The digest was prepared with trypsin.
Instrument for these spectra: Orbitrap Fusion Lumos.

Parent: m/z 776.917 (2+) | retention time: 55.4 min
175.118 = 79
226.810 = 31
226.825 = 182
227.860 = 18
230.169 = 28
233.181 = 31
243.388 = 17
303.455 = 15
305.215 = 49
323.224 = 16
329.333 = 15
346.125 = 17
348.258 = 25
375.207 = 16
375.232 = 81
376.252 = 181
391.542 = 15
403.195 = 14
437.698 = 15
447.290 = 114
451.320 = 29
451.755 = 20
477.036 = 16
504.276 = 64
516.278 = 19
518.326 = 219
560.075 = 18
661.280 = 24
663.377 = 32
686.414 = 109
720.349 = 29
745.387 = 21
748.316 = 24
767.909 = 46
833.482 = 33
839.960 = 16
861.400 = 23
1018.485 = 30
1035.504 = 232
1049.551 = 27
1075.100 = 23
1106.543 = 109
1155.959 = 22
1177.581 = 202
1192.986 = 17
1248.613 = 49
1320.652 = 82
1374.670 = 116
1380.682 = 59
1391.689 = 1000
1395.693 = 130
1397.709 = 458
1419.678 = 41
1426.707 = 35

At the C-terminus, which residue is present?
Arginine (R).

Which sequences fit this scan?
1. [+304.2071]-AAAPAFSEESIR [0.99]

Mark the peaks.
175.118: y1+; 305.215: tag ion; 346.125: int(SEE); 348.258: a1+; 375.232: y3+; 376.252: b1+; 403.195: int(PAFS); 447.290: b2+; 504.276: y4+; 518.326: b3+; 661.280: int(PAFSEE); 686.414: b5+; 720.349: y6+; 767.909: precursor-H2O++; 833.482: b6+; 1018.485: y9-NH3+; 1035.504: y9+; 1049.551: b8+; 1106.543: y10+; 1177.581: y11+

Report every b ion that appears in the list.
b1, b2, b3, b5, b6 and b8.

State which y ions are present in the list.
y1, y3, y4, y6, y9, y10 and y11.

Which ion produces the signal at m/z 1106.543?
m/z 1106.543: y10+, the last 10 residues (APAFSEESIR), charge 1+.

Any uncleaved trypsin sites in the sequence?
No.